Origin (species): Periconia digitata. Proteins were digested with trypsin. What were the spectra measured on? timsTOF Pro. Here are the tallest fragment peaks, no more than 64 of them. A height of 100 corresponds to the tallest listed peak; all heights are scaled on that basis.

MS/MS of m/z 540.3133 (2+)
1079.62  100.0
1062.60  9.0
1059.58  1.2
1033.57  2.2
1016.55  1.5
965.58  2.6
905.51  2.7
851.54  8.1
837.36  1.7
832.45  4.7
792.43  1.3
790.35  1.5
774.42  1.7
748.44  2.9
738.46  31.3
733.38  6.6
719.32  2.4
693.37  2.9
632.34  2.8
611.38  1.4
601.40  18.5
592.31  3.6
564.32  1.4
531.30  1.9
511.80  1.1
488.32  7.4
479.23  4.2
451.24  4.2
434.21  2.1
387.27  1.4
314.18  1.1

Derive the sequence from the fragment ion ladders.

The neutral mass calculated from the precursor m/z 540.3133 and charge 2+ is 1078.612 Da.

Start at 19.018 (water plus a proton) and follow the y series from the C-terminus:
y? 387.27: +368.25 = an unread stretch
y? 488.32: +101.05 = T
y? 601.40: +113.08 = L/I
y? 738.46: +137.06 = H
y? 851.54: +113.08 = L/I
y? 965.58: +114.04 = N
Subtract the last y ion from the whole peptide (MH+): 114.04 = a mass that would fit N, or G + G

Series: b; read from: N-terminus; start: a proton (1.007):
b? 479.23: +478.22 = an unread stretch
b? 592.31: +113.08 = L/I
b? 693.37: +101.06 = T
b? 792.43: +99.06 = V
b? 905.51: +113.08 = L/I
MH+ less water exceeds the last b ion by 156.10, corresponding to R

Sequence with mass gaps: (114.04 Da)NLHLTVLR. Read L as L or I.

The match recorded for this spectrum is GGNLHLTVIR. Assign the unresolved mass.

114.04 = GG (calculated 114.043)
Total: 1078.625 Da calculated, 1078.612 Da from the precursor.

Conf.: 99%
Peak annotations:
- 387.27: y3
- 488.32: y4
- 601.40: y5
- 738.46: y6
- 851.54: y7
- 965.58: y8
- 511.80: y9^2+
- 479.23: b5
- 592.31: b6
- 693.37: b7
- 792.43: b8
- 905.51: b9
- 774.42: b8-H2O
- 451.24: a5
- 564.32: a6
- 531.30: p-H2O^2+
- 1079.62: p